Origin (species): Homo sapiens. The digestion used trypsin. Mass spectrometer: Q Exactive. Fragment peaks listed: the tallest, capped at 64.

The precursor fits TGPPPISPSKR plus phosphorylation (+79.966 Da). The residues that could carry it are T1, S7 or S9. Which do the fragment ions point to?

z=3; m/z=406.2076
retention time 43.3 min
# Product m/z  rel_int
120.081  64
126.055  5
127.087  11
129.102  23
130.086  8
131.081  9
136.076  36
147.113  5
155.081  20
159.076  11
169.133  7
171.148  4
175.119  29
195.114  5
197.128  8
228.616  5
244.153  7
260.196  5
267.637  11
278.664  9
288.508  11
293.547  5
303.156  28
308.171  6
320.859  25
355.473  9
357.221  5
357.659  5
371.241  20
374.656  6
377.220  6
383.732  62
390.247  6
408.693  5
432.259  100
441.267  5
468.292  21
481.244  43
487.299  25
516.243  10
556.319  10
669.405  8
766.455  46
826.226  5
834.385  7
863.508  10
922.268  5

Modified at S7: TGPPPIS(ph)PSKR. The signal assigned to y4++ at 244.153, y3 at 390.247 and y4 at 487.299 is compatible with S7 and not with S9. On the basis of b2 at 159.076 and y8++ at 481.244, the site that fits is S7, not T1.

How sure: 99%
Marked peaks:
- internal-GP-CO, 127.087
- a2, 131.081
- internal-GP, 155.081
- b2, 159.076
- y1, 175.119
- internal-PP, 195.114
- y4++, 244.153
- y5-H3PO4++, 278.664
- y7-H3PO4++, 383.732
- y3, 390.247
- y8-H3PO4++, 432.259
- y8++, 481.244
- y4, 487.299
- y5-H3PO4, 556.319
- y6-H3PO4, 669.405
- y7-H3PO4, 766.455
- y8-H3PO4, 863.508